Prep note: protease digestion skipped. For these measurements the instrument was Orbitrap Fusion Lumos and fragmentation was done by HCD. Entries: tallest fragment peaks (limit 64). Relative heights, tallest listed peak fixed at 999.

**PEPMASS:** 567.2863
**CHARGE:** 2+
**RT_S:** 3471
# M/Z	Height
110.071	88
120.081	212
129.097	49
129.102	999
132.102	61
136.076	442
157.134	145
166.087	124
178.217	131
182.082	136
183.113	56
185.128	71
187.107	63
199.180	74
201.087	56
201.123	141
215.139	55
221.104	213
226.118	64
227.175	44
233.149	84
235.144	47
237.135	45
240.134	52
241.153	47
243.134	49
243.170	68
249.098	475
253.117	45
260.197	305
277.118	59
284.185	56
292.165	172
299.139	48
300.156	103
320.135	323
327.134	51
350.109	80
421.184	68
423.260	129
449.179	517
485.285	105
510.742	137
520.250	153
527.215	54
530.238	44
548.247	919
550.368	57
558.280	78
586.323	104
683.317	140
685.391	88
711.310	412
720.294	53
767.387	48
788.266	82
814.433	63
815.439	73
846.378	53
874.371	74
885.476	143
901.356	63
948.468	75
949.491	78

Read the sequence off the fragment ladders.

Precursor m/z 567.2863 at 2+ works out to 1132.558 Da neutral mass.

y ladder from the C-terminus, baseline water + proton = 19.018:
y1 132.102: +113.084 = L/I
y2 260.197: +128.095 = K
y3 423.260: +163.063 = Y
y4 586.323: +163.063 = Y
y5 685.391: +99.068 = V
y6 814.433: +129.042 = E
y7 885.476: +71.043 = A
Beyond the last y ion, up to the whole peptide (MH+): 248.09 = possibly M(+15.99) + T

b series read N-terminus first; origin at a proton (1.007):
b2 249.098: +248.091 = possibly M(+15.99) + T
b3 320.135: +71.037 = A
b4 449.179: +129.044 = E
b5 548.247: +99.068 = V
b6 711.310: +163.063 = Y
b7 874.371: +163.061 = Y
From the final b ion to the whole peptide (MH+ minus water): 241.18 = possibly K + L/I

The steps fix [gap 248.091]AEVYYKL, where a mass stands for residues that they leave open. L is written for L/I.

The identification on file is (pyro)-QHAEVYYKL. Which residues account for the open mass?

248.091 = (pyro)-QH (calculated 248.091)
Peptide mass: 1132.555 Da (calculated).

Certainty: 99%
Interpreted peaks: 132.102 -> y1 +L | 260.197 -> y2 +K | 423.260 -> y3 +Y | 586.323 -> y4 +Y | 685.391 -> y5 +V | 814.433 -> y6 +E | 885.476 -> y7 +A | 249.098 -> b2 +(pyro)-QH | 320.135 -> b3 +A | 449.179 -> b4 +E | 548.247 -> b5 +V | 711.310 -> b6 +Y | 874.371 -> b7 +Y | 243.170 -> y2-NH3 | 530.238 -> b5-H2O | 221.104 -> a2 | 421.184 -> a4 | 520.250 -> a5 | 683.317 -> a6 | 846.378 -> a7 | 558.280 -> precursor-H2O²⁺ | 201.087 -> int(AE) | 292.165 -> int(YK) | 299.139 -> int(YY-CO) | 300.156 -> int(AEV) | 327.134 -> int(YY) | 110.071 -> imm(H) | 136.076 -> imm(Y)